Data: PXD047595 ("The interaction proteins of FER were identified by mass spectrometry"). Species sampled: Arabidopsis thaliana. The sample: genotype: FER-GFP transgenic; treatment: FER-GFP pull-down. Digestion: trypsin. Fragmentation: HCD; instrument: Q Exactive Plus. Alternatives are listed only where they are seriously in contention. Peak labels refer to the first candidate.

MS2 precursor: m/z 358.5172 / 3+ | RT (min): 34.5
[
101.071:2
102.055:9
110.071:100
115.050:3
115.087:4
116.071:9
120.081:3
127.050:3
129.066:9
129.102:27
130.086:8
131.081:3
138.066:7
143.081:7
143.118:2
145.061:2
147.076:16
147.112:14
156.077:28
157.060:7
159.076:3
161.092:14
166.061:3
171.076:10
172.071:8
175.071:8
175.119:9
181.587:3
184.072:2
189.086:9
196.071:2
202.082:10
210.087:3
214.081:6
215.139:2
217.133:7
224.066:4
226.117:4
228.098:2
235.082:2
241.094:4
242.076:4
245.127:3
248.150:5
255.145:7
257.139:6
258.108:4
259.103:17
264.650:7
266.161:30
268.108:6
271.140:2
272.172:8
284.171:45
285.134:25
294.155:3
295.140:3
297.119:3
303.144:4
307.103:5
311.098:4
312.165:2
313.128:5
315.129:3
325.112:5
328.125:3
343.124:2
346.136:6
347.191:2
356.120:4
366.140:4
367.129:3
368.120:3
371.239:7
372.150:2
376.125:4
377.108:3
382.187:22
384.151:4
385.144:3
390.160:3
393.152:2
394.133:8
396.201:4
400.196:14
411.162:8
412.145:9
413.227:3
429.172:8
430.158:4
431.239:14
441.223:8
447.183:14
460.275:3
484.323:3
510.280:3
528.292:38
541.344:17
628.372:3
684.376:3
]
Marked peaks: y1 = 147.112, y2 = 284.171, y3 = 431.239, y4 = 528.292, y4²⁺ = 264.650, y6 = 684.376, b2 = 189.086, b4 = 390.160, b5 = 447.183, y1-H2O = 129.102, y1-NH3 = 130.086, y2-H2O = 266.161, y3-H2O = 413.227, y4-H2O = 510.280, b2-H2O = 171.076, b3-H2O = 258.108, b4-H2O = 372.150, b5-H2O = 429.172, b5-NH3 = 430.158, a2 = 161.092, int(SNG-H2O) = 241.094, int(SNG) = 259.103, int(NGV) = 271.140, int(SSNG) = 346.136, int(PFH) = 382.187, imm(H) = 110.071, imm(F) = 120.081
Best match: TSSNGVPFHK - secure, 99%
Molecular formula: C47H72N14O15
Theoretical neutral mass: 1072.5302 Da
Mass error: -0.4 ppm
Cleavages seen: 7 of 9
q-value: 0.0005
Stretches of unproven order: T1-S2, S3-N4